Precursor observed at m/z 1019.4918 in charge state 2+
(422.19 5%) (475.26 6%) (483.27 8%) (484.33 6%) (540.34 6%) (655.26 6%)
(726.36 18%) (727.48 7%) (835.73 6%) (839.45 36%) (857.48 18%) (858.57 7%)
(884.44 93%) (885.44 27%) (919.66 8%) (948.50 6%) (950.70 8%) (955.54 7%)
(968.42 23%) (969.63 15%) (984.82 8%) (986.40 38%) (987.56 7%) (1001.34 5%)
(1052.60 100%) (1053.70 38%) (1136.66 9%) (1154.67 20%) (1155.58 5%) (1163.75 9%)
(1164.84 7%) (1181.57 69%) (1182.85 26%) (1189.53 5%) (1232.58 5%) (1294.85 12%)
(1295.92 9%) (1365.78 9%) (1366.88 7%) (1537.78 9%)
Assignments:
  475.26 y5
  884.44 y9
  955.54 y10 +A
  1052.60 y11 +P
  1181.57 y12 +E
  1294.85 y13 +I
  1365.78 y14 +A
  1537.78 y16 +GD
  919.66 y20^2+
  857.48 b10
  986.40 b11 +E
  1154.67 b13 +PA
  1163.75 y12-H2O
  483.27 b6-H2O
  540.34 b7-H2O
  655.26 b8-H2O
  726.36 b9-H2O
  839.45 b10-H2O
  968.42 b11-H2O
  1136.66 b13-H2O
  727.48 b9-H2O 13C
  858.57 b10 13C
  885.44 y9 13C
  987.56 b11 13C
  1053.70 y11 13C
  1155.58 b13 13C
  1164.84 y12-H2O 13C
  1295.92 y13 13C
  1366.88 y14 13C
Proposed sequence: EAAGATGDAIEPAPPSQGAEAK (90%)
Modified residues: none
Formula: C85H136N24O34
Theoretical neutral mass: 2036.9651 Da
Explained intensity: 87%
Backbone bonds with an ion: 9 of 21
Species: Homo sapiens
Precursor neutral mass: 2036.969 Da
Termini: one end was not made by the enzyme
Order not shown by the fragments: E1-A2, A3-T6, G7-D8, P14-Q17, G18-K22

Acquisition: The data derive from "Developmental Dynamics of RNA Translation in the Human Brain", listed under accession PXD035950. Source species: Homo sapiens. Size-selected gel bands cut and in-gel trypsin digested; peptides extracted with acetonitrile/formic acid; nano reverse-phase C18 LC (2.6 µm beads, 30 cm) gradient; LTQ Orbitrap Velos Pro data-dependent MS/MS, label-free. Conditions of this sample: material: neurons. Digestion: trypsin. Mass spectrometer: LTQ Orbitrap Velos. Fragmentation method: CID. MS2 resolution: low (0.5 m/z tolerance).